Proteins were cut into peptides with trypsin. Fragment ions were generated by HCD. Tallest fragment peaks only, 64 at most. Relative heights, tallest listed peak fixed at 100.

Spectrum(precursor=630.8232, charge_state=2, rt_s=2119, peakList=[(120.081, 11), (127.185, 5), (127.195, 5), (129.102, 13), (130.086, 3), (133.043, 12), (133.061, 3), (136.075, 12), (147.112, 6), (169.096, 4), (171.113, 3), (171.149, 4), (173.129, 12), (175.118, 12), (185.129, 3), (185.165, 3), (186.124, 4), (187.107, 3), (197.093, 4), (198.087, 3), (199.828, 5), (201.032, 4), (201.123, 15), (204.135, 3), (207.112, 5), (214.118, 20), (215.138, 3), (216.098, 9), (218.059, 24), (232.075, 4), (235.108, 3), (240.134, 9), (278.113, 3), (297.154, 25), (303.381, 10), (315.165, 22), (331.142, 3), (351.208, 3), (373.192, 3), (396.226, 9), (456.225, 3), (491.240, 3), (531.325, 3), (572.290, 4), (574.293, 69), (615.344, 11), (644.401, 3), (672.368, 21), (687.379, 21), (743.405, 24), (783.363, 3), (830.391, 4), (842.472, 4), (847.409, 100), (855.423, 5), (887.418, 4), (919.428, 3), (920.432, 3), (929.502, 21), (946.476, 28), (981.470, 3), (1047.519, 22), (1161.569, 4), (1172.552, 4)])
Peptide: VNTVC[Carbamidomethyl]LPASGSR
Estimated confidence: 99%
PTMs: carbamidomethylation on C5
Molecular formula: C51H89N17O18S
Intensity explained: 59%
Bonds covered: 7 of 11
Neutral mass: 1259.632 Da
Fragment ions:
133.043 imm C(cam)
169.096 int(PA)
173.129 int(TV-CO)
175.118 y1
186.124 a2
197.093 b2-NH3
198.087 int(NT-H2O)
201.123 int(TV)
214.118 b2
216.098 int(NT)
297.154 b3-H2O
315.165 b3
373.192 int(VC[Carbamidomethyl]L)
396.226 b4-H2O
574.293 y6
687.379 y7
847.409 y8
946.476 y9
1047.519 y10
1161.569 y11